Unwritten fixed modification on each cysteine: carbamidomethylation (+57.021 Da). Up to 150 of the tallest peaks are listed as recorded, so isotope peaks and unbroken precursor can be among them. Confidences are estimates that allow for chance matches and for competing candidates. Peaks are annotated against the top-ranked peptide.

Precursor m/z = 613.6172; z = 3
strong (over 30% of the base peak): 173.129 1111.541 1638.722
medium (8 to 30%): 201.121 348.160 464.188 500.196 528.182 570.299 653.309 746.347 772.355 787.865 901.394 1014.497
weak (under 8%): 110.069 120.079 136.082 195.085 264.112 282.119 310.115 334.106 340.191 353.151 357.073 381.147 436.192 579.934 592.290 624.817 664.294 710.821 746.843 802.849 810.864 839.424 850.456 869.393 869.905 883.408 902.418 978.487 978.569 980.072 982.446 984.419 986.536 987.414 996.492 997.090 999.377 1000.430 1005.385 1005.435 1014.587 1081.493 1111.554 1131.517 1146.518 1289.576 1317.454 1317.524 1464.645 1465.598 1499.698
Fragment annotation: [(110.069, "H immonium"), (120.079, "F immonium"), (173.129, "a2"), (195.085, "int GH"), (201.121, "b2"), (334.106, "int M[Oxidation]AD"), (348.160, "b3"), (381.147, "int ADGH"), (570.299, "y4"), (579.934, "y15³⁺"), (653.309, "y11²⁺"), (710.821, "y12²⁺"), (746.347, "y13²⁺"), (746.843, "y13²⁺ 13C"), (772.355, "y6"), (810.864, "y14-H2O²⁺"), (869.393, "y15²⁺"), (883.408, "y7-H2O"), (901.394, "y7"), (996.492, "y8-H2O"), (1014.497, "y8"), (1111.541, "y9"), (1638.722, "y14")]
Assignment: TVM[Oxidation]ADGHPLESDTFFR, 0.99
Calculated monoisotopic mass: 1837.8305 Da | Precursor mass error: -0.4 ppm | Explained intensity: 71% | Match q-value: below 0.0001 | Neutral mass: 1837.830 Da

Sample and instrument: The biological source of the sample is Sus scrofa domesticus. Protein cleavage by trypsin. Instrument used: TripleTOF 5600.